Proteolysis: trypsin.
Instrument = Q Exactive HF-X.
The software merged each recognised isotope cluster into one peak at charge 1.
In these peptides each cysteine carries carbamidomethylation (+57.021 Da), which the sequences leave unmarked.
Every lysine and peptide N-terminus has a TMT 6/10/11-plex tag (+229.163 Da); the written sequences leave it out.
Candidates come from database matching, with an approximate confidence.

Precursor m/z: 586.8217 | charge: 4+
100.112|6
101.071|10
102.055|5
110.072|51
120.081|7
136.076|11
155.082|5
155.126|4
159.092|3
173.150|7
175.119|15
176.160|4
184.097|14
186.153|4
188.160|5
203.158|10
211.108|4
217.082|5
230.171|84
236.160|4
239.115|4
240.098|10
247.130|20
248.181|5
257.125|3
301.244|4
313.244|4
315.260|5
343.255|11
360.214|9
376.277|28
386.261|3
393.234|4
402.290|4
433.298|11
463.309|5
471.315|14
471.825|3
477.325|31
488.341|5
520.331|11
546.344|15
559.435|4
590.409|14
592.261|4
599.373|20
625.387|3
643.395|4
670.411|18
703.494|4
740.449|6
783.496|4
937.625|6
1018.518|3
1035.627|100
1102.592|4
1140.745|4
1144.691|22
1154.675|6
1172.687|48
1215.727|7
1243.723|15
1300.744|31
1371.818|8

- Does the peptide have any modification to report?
  No, none.

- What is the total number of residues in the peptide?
  Its length is 17 residues.

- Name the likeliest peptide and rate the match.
  LQQALAEQQQQNNTSGK - 0.99

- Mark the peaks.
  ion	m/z
whole tag	230.171
y1	376.277
b3	599.373
b4	670.411
b2	471.315
b1	343.255
y3	520.331
y2	433.298
Imm-Q	101.071
Imm-E	102.055
a1	315.260
b5	783.496

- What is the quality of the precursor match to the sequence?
  The theoretical value, m/z 586.8210, yields a relative error of +1.2 ppm.